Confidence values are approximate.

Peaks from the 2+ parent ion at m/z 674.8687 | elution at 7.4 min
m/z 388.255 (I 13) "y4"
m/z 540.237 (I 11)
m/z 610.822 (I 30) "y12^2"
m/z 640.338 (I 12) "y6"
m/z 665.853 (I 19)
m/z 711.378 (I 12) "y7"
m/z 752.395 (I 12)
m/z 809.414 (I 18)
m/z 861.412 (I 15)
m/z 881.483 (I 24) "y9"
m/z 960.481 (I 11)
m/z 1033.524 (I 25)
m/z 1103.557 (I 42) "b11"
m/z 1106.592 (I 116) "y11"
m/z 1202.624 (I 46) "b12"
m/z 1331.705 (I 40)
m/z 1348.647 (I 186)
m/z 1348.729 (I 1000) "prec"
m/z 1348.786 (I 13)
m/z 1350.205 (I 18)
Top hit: KNPQGLAHDAAVK (very high)
Modifications: none
Calculated monoisotopic mass: 1347.7259 Da
Explained intensity: 78%
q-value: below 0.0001
Species: Akkermansia muciniphila

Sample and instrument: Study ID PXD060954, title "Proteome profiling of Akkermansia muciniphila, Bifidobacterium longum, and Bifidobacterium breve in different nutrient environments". The biological source of the sample is Akkermansia muciniphila ATCC BAA-835. Recorded for this sample: strain: ATCC BAA-835; treatment: monoculture; medium: BHI base medium; material: cell pellet; time: 24 h. The sample was digested using trypsin. Mass spectrometer: timsTOF Pro.